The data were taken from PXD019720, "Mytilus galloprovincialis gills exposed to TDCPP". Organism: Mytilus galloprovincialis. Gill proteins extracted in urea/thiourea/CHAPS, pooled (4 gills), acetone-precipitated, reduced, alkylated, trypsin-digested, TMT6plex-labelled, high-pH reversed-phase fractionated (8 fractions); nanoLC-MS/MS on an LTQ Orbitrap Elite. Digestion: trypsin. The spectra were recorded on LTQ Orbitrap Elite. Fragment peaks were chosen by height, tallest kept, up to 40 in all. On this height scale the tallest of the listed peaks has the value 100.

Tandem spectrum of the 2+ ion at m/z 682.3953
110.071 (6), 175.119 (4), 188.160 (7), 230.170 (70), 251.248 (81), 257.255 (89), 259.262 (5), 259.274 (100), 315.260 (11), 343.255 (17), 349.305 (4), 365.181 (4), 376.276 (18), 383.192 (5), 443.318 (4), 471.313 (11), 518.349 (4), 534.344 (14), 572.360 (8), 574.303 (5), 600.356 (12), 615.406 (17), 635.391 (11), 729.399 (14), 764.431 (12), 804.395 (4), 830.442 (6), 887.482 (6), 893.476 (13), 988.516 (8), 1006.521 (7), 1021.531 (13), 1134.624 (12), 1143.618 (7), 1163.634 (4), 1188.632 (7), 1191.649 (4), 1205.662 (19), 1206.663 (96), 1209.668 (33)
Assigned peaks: cleaved tag = 230.17 | y1 = 376.28 | b1 = 343.26 | b4 = 729.40 | y3 = 534.34 | y7 = 1021.53 | y6 = 893.48 | y5 = 764.43 | b3 = 600.36 | a1 = 315.26 | b2 = 471.31 | y4 = 635.39 | b7 = 988.52 | a3 = 572.36 | b5 = 830.44 | a2 = 443.32
Peptide call: (+229.16)-LQEETGTK(+229.16) (confidence 0.99)
Elemental formula: C53[13C]8H104N12[15N]2O20
Precursor mass error: +0.0 ppm
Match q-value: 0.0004